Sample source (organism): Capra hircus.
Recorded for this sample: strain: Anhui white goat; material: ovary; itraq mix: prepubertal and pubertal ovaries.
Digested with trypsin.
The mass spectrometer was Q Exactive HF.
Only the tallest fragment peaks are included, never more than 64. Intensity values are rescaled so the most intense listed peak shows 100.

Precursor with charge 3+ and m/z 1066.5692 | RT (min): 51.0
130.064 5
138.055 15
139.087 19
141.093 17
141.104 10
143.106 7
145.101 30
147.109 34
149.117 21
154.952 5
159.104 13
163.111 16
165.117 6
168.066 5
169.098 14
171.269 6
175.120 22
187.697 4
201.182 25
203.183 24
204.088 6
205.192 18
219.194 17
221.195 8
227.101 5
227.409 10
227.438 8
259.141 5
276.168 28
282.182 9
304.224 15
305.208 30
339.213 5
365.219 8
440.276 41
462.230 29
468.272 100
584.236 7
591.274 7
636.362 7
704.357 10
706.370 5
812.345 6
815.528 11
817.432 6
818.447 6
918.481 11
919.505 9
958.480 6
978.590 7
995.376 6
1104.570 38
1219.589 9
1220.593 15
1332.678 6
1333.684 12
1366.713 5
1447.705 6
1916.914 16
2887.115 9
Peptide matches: {"[iTRAQ8plex]-YPALTK[iTRAQ8plex]PENQDIDWTLLEGETR": 0.99}
Modified residues: an iTRAQ 8-plex tag on the N-terminus and an iTRAQ 8-plex tag on K6 | Precursor error: -0.2 ppm | Matched intensity: 40% | Bond coverage: 13 of 21 | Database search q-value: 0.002 | Source protein: Plastin-3 (PLS3, A0A452F6N4) | Species: Capra hircus
Peak assignments: y1 (175.12), y2-NH3 (259.14), y2 (276.17), internal-PAL (282.18), a1 (440.28), y4 (462.23), b1 (468.27), y5 (591.27), b3 (636.36), y6 (704.36), internal-PALTK[iTRAQ8plex] (815.53), y7 (817.43), y8 (918.48), y9 (1104.57), y10 (1219.59), y11 (1332.68), y12 (1447.71)